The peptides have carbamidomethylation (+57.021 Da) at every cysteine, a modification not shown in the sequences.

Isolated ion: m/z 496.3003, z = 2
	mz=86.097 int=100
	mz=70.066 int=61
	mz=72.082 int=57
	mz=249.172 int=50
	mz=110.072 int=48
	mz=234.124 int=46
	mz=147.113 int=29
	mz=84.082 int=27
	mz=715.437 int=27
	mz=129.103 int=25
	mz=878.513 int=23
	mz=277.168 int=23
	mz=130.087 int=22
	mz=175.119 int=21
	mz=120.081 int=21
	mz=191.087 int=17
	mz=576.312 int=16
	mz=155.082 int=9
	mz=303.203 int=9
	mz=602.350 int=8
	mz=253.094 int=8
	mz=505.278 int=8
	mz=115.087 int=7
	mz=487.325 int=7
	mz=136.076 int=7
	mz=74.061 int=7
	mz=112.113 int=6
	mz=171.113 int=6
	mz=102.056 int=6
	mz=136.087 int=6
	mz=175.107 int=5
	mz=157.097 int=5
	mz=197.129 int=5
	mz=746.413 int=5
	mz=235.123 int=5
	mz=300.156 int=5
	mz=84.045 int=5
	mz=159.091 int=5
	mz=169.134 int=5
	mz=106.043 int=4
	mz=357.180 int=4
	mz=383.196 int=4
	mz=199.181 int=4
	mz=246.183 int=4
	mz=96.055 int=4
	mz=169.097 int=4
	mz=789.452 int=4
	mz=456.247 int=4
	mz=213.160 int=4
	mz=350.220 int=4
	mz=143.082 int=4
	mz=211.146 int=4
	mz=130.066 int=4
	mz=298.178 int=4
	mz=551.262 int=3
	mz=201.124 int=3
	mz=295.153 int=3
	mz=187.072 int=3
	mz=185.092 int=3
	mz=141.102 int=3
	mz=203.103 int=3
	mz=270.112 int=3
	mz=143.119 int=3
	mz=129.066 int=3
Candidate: (+26)-LHLDALGVK [good, 85%]
Modified residues: an acetaldehyde adduct on the N-terminus
Monoisotopic mass: 990.5862 Da
Precursor mass error: -0.2 ppm
Bond coverage: 7 of 8
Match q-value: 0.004
Protein's organism: Streptomyces rimosus
Fragment assignments: {"imm(L/I)": 86.097, "imm(V)": 72.082, "a(2)": 249.172, "imm(H)": 110.072, "y(1)": 147.113, "imm(K-NH3)": 84.082, "y(7)": 715.437, "y(1)-H2O": 129.103, "b(2)": 277.168, "y(1)-NH3": 130.087, "b(5)": 576.312, "y(3)": 303.203, "y(6)": 602.350, "b(4)": 505.278, "y(5)": 487.325, "a(1)": 112.113, "LG internal": 171.113, "GV internal": 157.097, "b(7)": 746.413, "LDA internal": 300.156, "DALG internal": 357.180, "y(2)": 246.183, "DA internal": 187.072, "LG-CO internal": 143.119}

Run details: Taxonomy: Streptomyces rimosus subsp. rimosus. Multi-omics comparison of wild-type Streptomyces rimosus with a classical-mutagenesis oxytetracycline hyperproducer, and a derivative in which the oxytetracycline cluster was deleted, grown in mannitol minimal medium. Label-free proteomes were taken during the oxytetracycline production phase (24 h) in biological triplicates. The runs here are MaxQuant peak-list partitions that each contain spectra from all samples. Conditions of this sample: material: cells. Digestion protease: trypsin. Tandem mass spectra were obtained on Q Exactive HF. The software merged each recognised isotope cluster into one peak at charge 1.